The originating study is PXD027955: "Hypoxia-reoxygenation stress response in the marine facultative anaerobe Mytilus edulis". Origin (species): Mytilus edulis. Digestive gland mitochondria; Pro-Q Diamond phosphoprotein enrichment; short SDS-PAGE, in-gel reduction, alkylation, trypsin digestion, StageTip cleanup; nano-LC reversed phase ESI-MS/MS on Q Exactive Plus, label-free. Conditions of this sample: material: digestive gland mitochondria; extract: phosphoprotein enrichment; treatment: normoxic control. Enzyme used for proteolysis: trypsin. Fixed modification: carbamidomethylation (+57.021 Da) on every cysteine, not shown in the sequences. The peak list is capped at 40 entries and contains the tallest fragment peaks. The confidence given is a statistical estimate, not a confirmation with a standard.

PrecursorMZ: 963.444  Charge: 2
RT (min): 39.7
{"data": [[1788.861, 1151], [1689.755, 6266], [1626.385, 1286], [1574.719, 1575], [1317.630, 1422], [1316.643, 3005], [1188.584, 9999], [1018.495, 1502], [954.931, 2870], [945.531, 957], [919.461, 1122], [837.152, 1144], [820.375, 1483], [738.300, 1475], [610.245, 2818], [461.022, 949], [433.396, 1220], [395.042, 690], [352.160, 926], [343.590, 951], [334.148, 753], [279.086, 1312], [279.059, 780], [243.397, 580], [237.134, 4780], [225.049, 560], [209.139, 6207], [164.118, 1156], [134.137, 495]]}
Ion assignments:
820.375: y7
1188.584: y11
1316.643: y12
1574.719: y14
1689.755: y15
237.134: b2
352.160: b3
610.245: b5
738.300: b6
334.148: b3-H2O
209.139: a2
954.931: precursor-NH3²⁺
Best candidate: HVDEEQPTAVQAETSER
Reliability: high
PTMs: none
Chemical formula: C78H124N24O33
Calculated mass: 1924.8763 Da
Share of listed intensity explained: 71%
Bonds covered: 5 of 16
Protein match: KCNK1 (MEDL_48218, A0A8S3TW46)
Taxon: Mytilus edulis